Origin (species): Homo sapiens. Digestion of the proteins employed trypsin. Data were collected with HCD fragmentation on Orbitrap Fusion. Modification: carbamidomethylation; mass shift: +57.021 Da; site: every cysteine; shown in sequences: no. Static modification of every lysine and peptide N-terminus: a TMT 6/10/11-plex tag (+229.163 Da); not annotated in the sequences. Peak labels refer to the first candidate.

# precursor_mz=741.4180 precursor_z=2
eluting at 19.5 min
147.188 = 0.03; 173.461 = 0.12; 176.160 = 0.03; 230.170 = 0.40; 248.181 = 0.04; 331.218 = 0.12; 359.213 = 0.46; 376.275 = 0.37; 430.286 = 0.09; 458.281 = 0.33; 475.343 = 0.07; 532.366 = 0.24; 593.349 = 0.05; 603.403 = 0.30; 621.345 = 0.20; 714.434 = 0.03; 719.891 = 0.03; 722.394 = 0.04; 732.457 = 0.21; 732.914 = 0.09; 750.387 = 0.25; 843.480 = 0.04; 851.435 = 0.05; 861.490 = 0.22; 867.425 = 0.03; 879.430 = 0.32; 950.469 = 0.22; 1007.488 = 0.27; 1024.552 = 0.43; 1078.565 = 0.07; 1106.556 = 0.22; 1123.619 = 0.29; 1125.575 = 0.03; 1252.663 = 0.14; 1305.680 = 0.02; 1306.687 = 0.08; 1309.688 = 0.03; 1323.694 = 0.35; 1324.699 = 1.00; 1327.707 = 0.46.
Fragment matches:
ion	m/z
y1	376.275
y2	475.343
y3	532.366
y4	603.403
y6	861.490
y7	1024.552
y8	1123.619
b1	359.213
b2	458.281
b3	621.345
b4	750.387
b5	879.430
b6	950.469
b7	1007.488
b8	1106.556
y5-18	714.434
y6-18	843.480
a1	331.218
a2	430.286
a3	593.349
a4	722.394
a5	851.435
a8	1078.565
tag ion	230.170
Best candidate: EVYEEAGVK (confident, 99%)
Theoretical neutral mass: 1480.8179 Da | Mass error: +2.4 ppm | Share of listed intensity explained: 66% | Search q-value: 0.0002 | Neutral mass: 1480.821 Da